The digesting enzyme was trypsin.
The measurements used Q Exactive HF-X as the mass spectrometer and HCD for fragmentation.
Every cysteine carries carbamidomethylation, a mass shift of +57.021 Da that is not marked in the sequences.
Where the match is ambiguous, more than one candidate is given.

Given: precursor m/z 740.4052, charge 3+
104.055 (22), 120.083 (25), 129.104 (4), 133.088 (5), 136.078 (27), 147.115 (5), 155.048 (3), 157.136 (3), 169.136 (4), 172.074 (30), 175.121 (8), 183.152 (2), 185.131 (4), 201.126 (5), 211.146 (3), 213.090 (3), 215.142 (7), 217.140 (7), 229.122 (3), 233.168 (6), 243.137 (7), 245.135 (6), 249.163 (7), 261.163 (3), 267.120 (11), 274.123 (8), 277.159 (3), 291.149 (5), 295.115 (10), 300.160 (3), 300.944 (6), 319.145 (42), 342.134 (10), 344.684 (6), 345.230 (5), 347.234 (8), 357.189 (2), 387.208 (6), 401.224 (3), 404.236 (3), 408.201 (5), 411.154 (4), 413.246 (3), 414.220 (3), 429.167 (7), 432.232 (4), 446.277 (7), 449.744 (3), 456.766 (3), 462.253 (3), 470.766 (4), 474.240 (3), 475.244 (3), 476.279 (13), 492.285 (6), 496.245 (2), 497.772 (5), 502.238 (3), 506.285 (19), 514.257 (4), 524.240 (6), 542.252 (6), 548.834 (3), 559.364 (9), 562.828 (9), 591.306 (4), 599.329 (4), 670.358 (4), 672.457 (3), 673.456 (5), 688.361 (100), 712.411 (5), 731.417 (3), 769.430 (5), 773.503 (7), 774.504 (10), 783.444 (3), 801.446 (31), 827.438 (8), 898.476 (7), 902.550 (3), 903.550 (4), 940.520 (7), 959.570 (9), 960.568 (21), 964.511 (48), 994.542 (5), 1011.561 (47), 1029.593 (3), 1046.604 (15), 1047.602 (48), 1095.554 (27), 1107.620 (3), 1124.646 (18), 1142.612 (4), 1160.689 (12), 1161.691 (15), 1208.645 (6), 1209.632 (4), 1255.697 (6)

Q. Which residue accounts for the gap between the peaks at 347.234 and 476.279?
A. For a gap of 129.045, the match is glutamate (E), with residue mass 129.043.

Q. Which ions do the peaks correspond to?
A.
Imm-M: 104.055
y1-H2O: 129.104
Imm-Y: 136.078
y1: 147.115
internal LA-CO: 157.136
internal LP-CO: 183.152
internal LA: 185.131
internal SI: 201.126
internal LP: 211.146
internal PD: 213.090
a2: 215.142
internal IM-CO: 217.140
internal ID: 229.122
b2: 243.137
internal IM: 245.135
internal YL-CO: 249.163
internal MY-CO: 267.120
internal YL: 277.159
internal MY: 295.115
internal DLA: 300.160
internal PDE: 342.134
y6++: 344.684
y3: 347.234
y7++: 401.224
internal IMY: 408.201
internal IDLA: 413.246
b7++: 414.220
internal PDES: 429.167
b8-NH3++: 462.253
b8++: 470.766
y4: 476.279
b9-NH3++: 497.772
b9++: 506.285
internal PDESI: 542.252
b10++: 562.828
y5: 591.306
b5: 599.329
y6: 688.361
b6: 712.411
y7: 801.446
b7: 827.438
b8: 940.520
y8: 964.511
b9-NH3: 994.542
b9: 1011.561
y9: 1095.554
b10-NH3: 1107.620
b10: 1124.646
y10: 1208.645
b11: 1255.697

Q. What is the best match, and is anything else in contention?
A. {"LENNKIDLAIMYLPDESIK": "very strong, 99%"}
Probable second peptide in the scan: GNFLSGETILTAVR, charge 2, m/z 739.41; its peaks: b2 172.074, y1 175.121, b3 319.145, y3 345.230, b4 432.232, y4 446.277, y5 559.364, y7 773.503, y9 959.570, y10 1046.604